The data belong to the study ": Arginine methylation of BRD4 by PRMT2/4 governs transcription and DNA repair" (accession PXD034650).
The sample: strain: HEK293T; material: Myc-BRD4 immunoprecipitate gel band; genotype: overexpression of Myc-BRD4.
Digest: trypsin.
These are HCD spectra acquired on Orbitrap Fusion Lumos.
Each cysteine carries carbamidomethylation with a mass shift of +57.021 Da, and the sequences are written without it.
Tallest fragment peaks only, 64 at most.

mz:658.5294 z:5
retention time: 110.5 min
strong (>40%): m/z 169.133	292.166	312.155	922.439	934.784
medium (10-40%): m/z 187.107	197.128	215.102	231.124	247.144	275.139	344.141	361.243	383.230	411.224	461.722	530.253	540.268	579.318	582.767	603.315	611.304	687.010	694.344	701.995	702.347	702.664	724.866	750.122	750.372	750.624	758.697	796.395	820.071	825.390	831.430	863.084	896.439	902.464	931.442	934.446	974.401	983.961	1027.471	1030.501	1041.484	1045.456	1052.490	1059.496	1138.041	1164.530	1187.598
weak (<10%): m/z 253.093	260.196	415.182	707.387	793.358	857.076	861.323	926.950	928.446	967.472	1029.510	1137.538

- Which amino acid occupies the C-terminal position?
  K, that is, lysine.

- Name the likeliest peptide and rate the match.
  YKPVDVEALGLHDYCDIIKHPMDMSTIK
Est. probability: 0.99

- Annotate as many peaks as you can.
  260.20  y2
361.24  y3
579.32  y5
694.34  y6
825.39  y7
922.44  y8
461.72  y8²⁺
1059.50  y9
530.25  y9²⁺
1187.60  y10
707.39  y12²⁺
983.96  y16²⁺
1052.49  y17²⁺
702.00  y17³⁺
1137.54  y19²⁺
758.70  y19³⁺
796.40  y20³⁺
820.07  y21³⁺
863.08  y22³⁺
934.45  y24³⁺
967.47  y25³⁺
292.17  b2
603.32  b5
831.43  b7
902.46  b8
1041.48  y9-H2O
275.14  b2-NH3
169.13  int(PV-CO)
187.11  int(VD-CO)
197.13  int(PV)
215.10  int(VD)
253.09  int(HD)
312.16  int(PVD)
411.22  int(PVDV)
415.18  int(DVEA)
540.27  int(PVDVE)
611.30  int(PVDVEA)
934.78  y24³⁺+i
1138.04  y19²⁺+i

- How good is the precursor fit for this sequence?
  Compared with the calculated m/z (658.5279), the error amounts to +2.4 ppm.

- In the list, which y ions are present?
  y2, y3, y5, y6, y7, y8, y9, y10, y12, y16, y17, y19, y20, y21, y22, y24 and y25.